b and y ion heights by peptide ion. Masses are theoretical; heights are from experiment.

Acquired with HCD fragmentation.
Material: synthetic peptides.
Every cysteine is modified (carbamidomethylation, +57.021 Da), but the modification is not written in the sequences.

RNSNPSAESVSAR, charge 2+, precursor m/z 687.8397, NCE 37
175.119 [1000] (y1)
903.453 [770] (y9)
519.289 [560] (y5)
472.226 [380] (b4)
1218.571 [330] (y12)
856.391 [310] (b8)
727.348 [290] (b7)
1104.528 [290] (y11)
1200.560 [260] (b12)
943.423 [210] (b9)
656.311 [190] (b6)
271.151 [150] (b2)

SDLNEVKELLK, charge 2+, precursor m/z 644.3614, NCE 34
147.113 [1000] (y1)
972.572 [880] (y8)
630.419 [720] (y5)
203.066 [710] (b2)
729.487 [680] (y6)
858.529 [630] (y7)
543.332 [620] (y9(2+))
260.197 [490] (y2)
486.790 [430] (y8(2+))
502.324 [430] (y4)
559.236 [430] (b5)
915.442 [430] (b8)
373.281 [320] (y3)
316.150 [290] (b3)
1028.526 [280] (b9)
430.193 [180] (b4)
1085.656 [180] (y9)
600.845 [160] (y10(2+))
658.304 [140] (b6)
1141.610 [70] (b10)
786.399 [30] (b7)
365.247 [20] (y6(2+))
429.768 [20] (y7(2+))
458.225 [20] (b8(2+))

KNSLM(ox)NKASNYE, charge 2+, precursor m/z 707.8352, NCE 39
311.124 [1000] (y2)
243.145 [667] (b2)
148.060 [378] (y1)
495.755 [267] (b9(2+))
704.340 [267] (b6)
590.297 [200] (b5)
330.177 [156] (b3)
711.331 [156] (y6)
825.374 [133] (y7)
832.435 [133] (b7)
443.261 [111] (b4)
452.239 [89] (b8(2+))
552.777 [89] (b10(2+))
990.504 [89] (b9)
903.472 [67] (b8)
1104.547 [67] (b10)
634.309 [44] (b11(2+))
972.409 [44] (y8)

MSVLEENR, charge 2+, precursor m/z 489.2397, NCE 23
660.331 [1000] (y5)
547.247 [690] (y4)
759.400 [610] (y6)
846.432 [580] (y7)
219.080 [400] (b2)
318.148 [280] (b3)
380.203 [220] (y6(2+))
418.204 [170] (y3)
431.232 [80] (b4)
289.162 [70] (y2)
330.669 [30] (y5(2+))
423.719 [30] (y7(2+))
560.275 [30] (b5)
175.119 [10] (y1)

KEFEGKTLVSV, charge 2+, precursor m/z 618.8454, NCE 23
516.790 [1000] (b9(2+))
560.306 [667] (b10(2+))
205.118 [500] (y2)
979.546 [500] (y9)
1032.572 [500] (b9)
1108.589 [500] (y10)
534.256 [333] (b4)
933.504 [333] (b8)
703.435 [167] (y7)